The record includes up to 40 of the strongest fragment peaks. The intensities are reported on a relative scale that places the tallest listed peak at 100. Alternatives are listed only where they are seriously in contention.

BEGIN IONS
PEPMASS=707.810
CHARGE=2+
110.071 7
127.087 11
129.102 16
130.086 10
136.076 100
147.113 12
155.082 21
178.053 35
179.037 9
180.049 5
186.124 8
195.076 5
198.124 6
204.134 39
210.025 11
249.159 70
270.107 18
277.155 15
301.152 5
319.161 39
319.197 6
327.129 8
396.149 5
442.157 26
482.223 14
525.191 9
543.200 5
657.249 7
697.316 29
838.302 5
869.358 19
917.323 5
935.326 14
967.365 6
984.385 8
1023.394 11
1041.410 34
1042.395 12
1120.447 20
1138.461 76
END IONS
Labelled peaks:
* 136.076 = immonium Y
* 1138.461 = y11
* 249.159 = a2
* 319.161 = y3
* 204.134 = y2
* 1041.410 = y10
* 697.316 = y6
* 442.157 = PGDGD internal
* 155.082 = PG internal
* 1120.447 = y11-H2O
* 869.358 = y8
* 270.107 = PGD internal
* 129.102 = y1-H2O
* 277.155 = b2
* 482.223 = y4
* 147.113 = y1
* 1023.394 = y10-H2O
* 127.087 = PG-CO internal
* 130.086 = y1-NH3
* 984.385 = y9
* 186.124 = y2-H2O
* 327.129 = PGDG internal
* 967.365 = y9-NH3
* 301.152 = y3-H2O
* 543.200 = PGDGDT internal
ID: IYPGDGDTNYN[Deamidated]GK (99%)
Formula: C61H87N15O24 | Theoretical neutral mass: 1413.6048 Da | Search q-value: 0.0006 | Order not fixed by the main ion series: I1-Y2, G6-D7, T8-N9

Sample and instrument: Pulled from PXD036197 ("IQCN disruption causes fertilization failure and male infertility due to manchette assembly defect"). The sample was sourced from Mus musculus. Conditions of this sample: strain: C57BL/6J; material: testis; time: 8 weeks of age; extract: calmodulin immunoprecipitation eluate. For digestion, trypsin was used. Mass spectrometer: Q Exactive HF. These are deconvoluted peaks, so an ion of higher charge, the precursor included, can appear at its 1+ m/z.